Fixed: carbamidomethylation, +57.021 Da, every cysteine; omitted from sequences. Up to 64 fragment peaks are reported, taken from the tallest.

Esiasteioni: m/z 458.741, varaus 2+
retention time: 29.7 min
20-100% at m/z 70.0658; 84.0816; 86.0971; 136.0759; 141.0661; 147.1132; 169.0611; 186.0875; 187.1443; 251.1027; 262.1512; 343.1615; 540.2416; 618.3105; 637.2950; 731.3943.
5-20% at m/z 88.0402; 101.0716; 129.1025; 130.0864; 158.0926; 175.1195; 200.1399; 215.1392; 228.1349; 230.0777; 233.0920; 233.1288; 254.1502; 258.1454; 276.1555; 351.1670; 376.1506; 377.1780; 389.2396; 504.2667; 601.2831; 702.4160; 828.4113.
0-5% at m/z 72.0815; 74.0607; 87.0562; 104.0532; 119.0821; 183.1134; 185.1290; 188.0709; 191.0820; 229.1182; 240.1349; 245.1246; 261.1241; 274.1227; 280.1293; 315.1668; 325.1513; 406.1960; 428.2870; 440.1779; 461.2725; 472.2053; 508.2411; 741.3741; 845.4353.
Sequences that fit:
1) ANLNDLEK (prob. 99%)
Mods: none | Elemental formula: C38H65N11O15 | Calculated monoisotopic mass: 915.4662 Da | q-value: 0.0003 | Neutral mass: 915.467 Da | Order not shown by the fragments: none
Labelled peaks: imm K-NH3 at 84.0816; imm L/I at 86.0971; imm N at 87.0562; imm D at 88.0402; y1-H2O at 129.1025; y1-NH3 at 130.0864; y1 at 147.1132; a2 at 158.0926; b2-NH3 at 169.0611; b2 at 186.0875; y2-H2O at 258.1454; y2 at 276.1555; internal LND at 343.1615; y3 at 389.2396; internal NDLE at 472.2053; y4 at 504.2667; y5-NH3 at 601.2831; y5 at 618.3105; y6 at 731.3943; y7-NH3 at 828.4113; y7 at 845.4353
Probably co-isolated: DYPYDSR, charge 2, m/z 458.20; its peaks: y1 at 175.1195; y2 at 262.1512; b3 at 376.1506; y3 at 377.1780; y4 at 540.2416; y5 at 637.2950

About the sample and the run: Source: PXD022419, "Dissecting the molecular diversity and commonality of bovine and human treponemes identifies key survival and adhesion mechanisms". Experimental condition: organism: Treponema phagedenis; material: cell pellet. Proteins were cut into peptides with trypsin. For these measurements the instrument was Q Exactive.